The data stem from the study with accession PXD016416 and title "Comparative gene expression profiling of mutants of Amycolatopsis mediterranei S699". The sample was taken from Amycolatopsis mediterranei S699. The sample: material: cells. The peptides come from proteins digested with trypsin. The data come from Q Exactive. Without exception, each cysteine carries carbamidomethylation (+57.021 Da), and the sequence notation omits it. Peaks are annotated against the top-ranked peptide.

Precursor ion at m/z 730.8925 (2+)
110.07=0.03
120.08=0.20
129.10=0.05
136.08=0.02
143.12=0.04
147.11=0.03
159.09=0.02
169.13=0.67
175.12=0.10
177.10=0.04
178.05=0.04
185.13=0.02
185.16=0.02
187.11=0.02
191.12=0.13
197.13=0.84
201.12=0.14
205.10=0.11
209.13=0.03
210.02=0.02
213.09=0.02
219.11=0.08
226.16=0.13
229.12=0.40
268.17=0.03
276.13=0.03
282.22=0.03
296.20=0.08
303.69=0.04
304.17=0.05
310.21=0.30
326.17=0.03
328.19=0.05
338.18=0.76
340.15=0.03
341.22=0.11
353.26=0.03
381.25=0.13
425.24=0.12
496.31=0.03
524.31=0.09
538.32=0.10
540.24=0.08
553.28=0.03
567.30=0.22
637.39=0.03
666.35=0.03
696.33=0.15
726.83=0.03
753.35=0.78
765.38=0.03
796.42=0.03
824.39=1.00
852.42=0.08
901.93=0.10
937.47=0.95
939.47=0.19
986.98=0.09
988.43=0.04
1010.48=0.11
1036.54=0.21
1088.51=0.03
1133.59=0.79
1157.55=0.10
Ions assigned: 136.08 imm(Y), 169.13 internal VP-CO, 175.12 y1, 185.13 internal IA, 187.11 internal VS, 197.13 internal VP, 201.12 a2, 229.12 b2, 296.20 internal VPV, 310.21 internal PVI, 328.19 b3, 338.18 y2, 341.22 internal VIAG, 381.25 internal PVIA, 425.24 b4, 496.31 a5, 524.31 b5, 540.24 y4, 567.30 y11²⁺, 637.39 b6, 696.33 y6, 753.35 y7, 824.39 y8, 937.47 y9, 1036.54 y10, 1133.59 y11
Best match: LDVPVIAGGVSDYR (99%)
Modifications: none; Elemental formula: C65H105N17O21; Monoisotopic mass: 1459.7671 Da; Bond coverage: 10 of 13; Protein: Inosine 5-monophosphate dehydrogenase (RAM_03950, A0A9R0NRF6); Position in protein: 192-205; Protein's organism: Amycolatopsis mediterranei; Observed mass: 1459.770 Da; Stretches of unproven order: L1-D2, G9-V10, S11-D12